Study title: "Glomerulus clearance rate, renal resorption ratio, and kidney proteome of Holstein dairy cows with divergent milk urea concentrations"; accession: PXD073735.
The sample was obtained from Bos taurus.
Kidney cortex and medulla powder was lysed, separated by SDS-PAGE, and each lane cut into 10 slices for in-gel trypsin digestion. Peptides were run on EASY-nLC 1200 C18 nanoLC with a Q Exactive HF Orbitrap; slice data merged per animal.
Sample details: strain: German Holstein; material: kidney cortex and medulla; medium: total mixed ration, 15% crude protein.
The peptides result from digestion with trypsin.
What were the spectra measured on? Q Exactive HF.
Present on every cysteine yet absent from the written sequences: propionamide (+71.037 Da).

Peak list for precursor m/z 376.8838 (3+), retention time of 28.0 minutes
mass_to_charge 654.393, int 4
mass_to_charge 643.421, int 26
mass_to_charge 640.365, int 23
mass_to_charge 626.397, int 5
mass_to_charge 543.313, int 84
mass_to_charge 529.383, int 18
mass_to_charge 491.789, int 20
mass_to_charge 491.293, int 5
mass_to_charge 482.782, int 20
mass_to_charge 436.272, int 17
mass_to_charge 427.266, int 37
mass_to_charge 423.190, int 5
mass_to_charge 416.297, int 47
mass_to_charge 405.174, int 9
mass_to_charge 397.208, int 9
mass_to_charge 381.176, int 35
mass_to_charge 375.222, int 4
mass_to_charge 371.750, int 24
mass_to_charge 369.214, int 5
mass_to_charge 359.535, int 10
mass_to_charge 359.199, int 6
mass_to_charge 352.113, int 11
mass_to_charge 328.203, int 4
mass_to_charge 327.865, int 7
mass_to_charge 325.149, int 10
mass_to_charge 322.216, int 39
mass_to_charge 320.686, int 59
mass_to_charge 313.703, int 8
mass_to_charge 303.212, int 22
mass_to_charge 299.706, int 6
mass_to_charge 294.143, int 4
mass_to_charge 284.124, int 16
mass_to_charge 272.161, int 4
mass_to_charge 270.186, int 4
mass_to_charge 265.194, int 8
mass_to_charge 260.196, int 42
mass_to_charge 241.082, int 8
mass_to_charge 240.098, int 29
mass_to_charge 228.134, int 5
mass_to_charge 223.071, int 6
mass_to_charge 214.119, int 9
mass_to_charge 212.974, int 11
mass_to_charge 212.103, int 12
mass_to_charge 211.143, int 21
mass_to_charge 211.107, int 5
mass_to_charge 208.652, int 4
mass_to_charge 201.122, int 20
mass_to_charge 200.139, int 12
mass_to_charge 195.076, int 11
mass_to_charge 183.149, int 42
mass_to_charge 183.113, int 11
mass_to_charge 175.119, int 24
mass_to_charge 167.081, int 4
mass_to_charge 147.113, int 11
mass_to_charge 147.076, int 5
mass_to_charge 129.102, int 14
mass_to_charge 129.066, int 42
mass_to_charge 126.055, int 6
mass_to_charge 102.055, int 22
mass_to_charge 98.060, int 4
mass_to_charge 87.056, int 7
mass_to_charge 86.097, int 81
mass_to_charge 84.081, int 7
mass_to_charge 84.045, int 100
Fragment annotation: 175.119 (y1 +R), 303.212 (y2 +K), 416.297 (y3 +L), 208.652 (y3++), 529.383 (y4 +I), 265.194 (y4++), 643.421 (y5 +N), 322.216 (y5++), 371.750 (y6++ +V), 436.272 (y7++ +E), 200.139 (y3-NH3++), 626.397 (y5-NH3), 313.703 (y5-NH3++), 427.266 (y7-H2O++), 491.293 (y8-H2O++), 491.789 (y8-NH3++), 240.098 (b2-H2O), 241.082 (b2-NH3), 102.055 (a1), 84.045 (imm(E-H2O)), 84.081 (imm(K-NH3)), 86.097 (imm(L/I)), 87.056 (imm(N))
Ranked matches:
1. EQEVNILKR (near certain)
Calculated mass: 1127.6299 Da; Precursor error: -0.3 ppm; Intensity explained: 48%; Bond coverage: 7 of 8; Protein's organism: Bos taurus; Precursor neutral mass: 1127.630 Da; Order not shown by the fragments: E1-Q2